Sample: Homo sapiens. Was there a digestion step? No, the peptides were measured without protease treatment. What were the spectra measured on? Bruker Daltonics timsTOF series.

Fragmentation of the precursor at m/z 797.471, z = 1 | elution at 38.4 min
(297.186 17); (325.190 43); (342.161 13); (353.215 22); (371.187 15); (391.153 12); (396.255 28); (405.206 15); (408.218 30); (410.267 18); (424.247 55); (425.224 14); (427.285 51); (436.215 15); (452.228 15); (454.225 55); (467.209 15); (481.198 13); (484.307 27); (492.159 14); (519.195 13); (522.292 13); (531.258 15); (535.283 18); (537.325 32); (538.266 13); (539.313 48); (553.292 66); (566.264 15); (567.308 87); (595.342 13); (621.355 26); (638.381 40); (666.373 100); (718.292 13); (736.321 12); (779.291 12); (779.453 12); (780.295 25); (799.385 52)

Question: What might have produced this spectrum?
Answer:
* IEAGPVVL (confidence 0.85)
* IQEPVVL (confidence 0.10)

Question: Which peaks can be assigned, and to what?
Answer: 353.215: internal GPVV, 371.187: b4, 427.285: y4, 484.307: y5, 539.313: a6, 567.308: b6, 638.381: a7, 666.373: b7, 779.453: precursor-H2O